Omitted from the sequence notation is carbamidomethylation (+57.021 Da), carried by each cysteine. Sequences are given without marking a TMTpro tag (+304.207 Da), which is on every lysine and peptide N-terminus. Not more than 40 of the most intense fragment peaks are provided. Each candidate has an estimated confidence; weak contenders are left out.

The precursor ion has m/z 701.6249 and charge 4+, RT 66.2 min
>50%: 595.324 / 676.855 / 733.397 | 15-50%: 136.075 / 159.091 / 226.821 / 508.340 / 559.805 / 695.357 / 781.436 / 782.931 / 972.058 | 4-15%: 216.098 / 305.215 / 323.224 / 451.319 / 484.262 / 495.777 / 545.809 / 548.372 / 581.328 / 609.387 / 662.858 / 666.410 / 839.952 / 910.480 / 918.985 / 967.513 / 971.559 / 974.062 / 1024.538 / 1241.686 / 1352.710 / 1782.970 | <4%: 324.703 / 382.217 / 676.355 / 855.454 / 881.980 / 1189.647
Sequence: RMQAAGAQAYLVNTGWN(+0.98)GTGK 99%
Theoretical neutral mass: 2802.4732 Da; Intensity explained: 81%; Backbone bonds with an ion: 14 of 20; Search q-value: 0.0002; Neutral mass: 2802.470 Da; Stretches of unproven order: R1-A7
Peaks accounted for:
* 595.324 = b9²⁺
* 676.855 = b10²⁺
* 733.397 = b11²⁺
* 781.436 = y5
* 559.805 = b8²⁺
* 508.340 = y2
* 159.091 = immonium W
* 136.075 = immonium Y
* 782.931 = b12²⁺
* 451.319 = y1
* 609.387 = y3
* 666.410 = y4
* 839.952 = b13²⁺
* 495.777 = b7²⁺
* 216.098 = NT internal
* 1352.710 = b10
* 910.480 = b15-NH3²⁺
* 918.985 = b15²⁺
* 967.513 = y6
* 1024.538 = y7
* 305.215 = whole tag
* 484.262 = y6²⁺
* 324.703 = y4-H2O²⁺
* 1189.647 = b9
* 382.217 = y5-H2O²⁺

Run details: Peptides were generated by digestion with trypsin. Measurements were performed with Orbitrap Fusion Lumos as the instrument.